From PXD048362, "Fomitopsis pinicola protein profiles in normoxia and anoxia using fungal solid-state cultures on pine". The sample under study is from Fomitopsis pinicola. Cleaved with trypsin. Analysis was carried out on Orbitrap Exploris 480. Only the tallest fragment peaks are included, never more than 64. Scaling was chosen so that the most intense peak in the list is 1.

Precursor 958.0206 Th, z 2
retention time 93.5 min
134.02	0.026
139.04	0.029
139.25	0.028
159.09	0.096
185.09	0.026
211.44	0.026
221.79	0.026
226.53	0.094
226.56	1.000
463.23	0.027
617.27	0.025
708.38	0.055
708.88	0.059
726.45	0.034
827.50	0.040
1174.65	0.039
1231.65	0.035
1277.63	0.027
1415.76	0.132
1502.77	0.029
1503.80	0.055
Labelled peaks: y6 = 726.45, y7 = 827.50, y10 = 1174.65, y11 = 1231.65, y13 = 1415.76, y13++ = 708.38, y14 = 1502.77, immonium W = 159.09, y13++ isotope = 708.88
Hits:
* LIWSPSGPSYTPLEVLR, fairly high
Modifications: none
Formula: C90H139N21O25
Calculated monoisotopic mass: 1914.0251 Da
Error: +0.8 ppm
Cleavages seen: 6 of 16
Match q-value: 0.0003
Protein match: Uncharacterized protein (FOMPIDRAFT_1156848, S8FTQ8)